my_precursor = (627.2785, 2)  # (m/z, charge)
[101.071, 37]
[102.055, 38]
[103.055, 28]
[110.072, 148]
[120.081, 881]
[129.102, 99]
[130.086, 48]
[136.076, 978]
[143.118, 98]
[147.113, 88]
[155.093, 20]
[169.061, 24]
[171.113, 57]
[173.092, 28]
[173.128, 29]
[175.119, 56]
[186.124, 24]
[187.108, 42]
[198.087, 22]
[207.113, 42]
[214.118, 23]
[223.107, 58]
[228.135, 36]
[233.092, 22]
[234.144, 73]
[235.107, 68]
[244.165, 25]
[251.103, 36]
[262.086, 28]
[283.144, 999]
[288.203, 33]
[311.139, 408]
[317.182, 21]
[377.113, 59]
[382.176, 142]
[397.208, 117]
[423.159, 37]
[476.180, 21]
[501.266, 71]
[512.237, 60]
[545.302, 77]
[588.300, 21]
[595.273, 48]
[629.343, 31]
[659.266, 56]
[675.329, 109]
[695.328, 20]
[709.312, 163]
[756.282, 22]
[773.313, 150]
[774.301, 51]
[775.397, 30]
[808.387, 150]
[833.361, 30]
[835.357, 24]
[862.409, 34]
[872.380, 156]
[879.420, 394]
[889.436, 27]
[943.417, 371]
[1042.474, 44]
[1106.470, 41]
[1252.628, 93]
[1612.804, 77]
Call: FYAVNM(+15.99)DYSK (almost certain)
PTMs: oxidation on M6; Calculated mass: 1252.5434 Da; Backbone bonds with an ion: 8 of 9; Protein: Cytochrome c oxidase subunit NDUFA4 (ndufa4a, Q7ZTT8); Location: 65-74; Measured neutral mass: 1252.542 Da
Peak identities: y_1 = 147.113 | y_2 = 234.144 | y_3 = 397.208 | y_4 = 512.237 | y_5 = 659.266 | y_6 = 773.313 | y_7 = 872.380 | y_8 = 943.417 | b_2 = 311.139 | b_3 = 382.176 | y_1-H2O = 129.102 | y_1-NH3 = 130.086 | y_5-CH4SO = 595.273 | y_6-CH4SO = 709.312 | y_6-NH3 = 756.282 | y_7-CH4SO = 808.387 | y_8-CH4SO = 879.420 | a_2 = 283.144 | internal AV-CO = 143.118 | internal AV = 171.113 | internal VN-CO = 186.124 | internal YA-CO = 207.113 | internal VN = 214.118 | internal YS-CO = 223.107 | internal YS-H2O = 233.092 | internal YA = 235.107 | internal YS = 251.103 | internal NM(+15.99) = 262.086 | internal NM(+15.99)D = 377.113 | internal VNM(+15.99)D = 476.180 | imm F = 120.081 | imm Y = 136.076

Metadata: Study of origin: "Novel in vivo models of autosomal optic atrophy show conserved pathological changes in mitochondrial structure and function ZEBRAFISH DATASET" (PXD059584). Sample source (organism): Danio rerio. Recorded for this sample: material: larval heads. Proteins were proteolysed with trypsin. The instrument used was Q Exactive. Where isotope peaks gave a fragment's charge, it was converted to its singly charged m/z.